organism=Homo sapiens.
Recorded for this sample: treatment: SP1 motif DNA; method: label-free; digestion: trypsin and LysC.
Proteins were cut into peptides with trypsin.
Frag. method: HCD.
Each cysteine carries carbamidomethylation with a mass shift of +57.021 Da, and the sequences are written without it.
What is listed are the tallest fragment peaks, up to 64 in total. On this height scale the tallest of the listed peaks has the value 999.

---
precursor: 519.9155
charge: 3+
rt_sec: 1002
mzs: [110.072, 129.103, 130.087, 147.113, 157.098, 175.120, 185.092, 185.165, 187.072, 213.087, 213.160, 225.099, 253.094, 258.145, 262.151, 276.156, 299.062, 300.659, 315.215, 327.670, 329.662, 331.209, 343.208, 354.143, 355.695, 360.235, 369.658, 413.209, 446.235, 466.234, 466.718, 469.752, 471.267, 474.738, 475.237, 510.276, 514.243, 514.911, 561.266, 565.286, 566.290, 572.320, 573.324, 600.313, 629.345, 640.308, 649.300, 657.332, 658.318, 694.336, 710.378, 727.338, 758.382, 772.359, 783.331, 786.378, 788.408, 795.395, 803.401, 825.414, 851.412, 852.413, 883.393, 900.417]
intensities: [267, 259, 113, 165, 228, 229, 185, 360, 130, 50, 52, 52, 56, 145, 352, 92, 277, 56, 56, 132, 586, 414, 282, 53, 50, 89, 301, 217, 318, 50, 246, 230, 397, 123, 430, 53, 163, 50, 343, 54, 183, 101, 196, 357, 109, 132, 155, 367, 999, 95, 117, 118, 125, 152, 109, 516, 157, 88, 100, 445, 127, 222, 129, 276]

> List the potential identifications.
1) RSVQEGENPDDGVR 0.99

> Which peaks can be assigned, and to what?
129.103 → GV-CO internal
157.098 → GV internal
175.120 → y1
185.092 → PD-CO internal
187.072 → EG internal
213.087 → PD internal
300.659 → b5 2+
315.215 → a3
329.662 → y6 2+
331.209 → y3
343.208 → b3
446.235 → y4
471.267 → b4
514.243 → p-NH3 3+
561.266 → y5
572.320 → a5
600.313 → b5
640.308 → b6-NH3
657.332 → b6
658.318 → y6
758.382 → a7
772.359 → y7
786.378 → b7
883.393 → b8-NH3
900.417 → b8

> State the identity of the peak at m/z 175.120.
You are looking at y1 at m/z 175.120, which corresponds to the last residue (R), charge 1+.

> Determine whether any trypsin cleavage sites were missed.
Cleavage did not occur after R1; the total is 1.

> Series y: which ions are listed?
y1, y3, y4, y5, y6 and y7.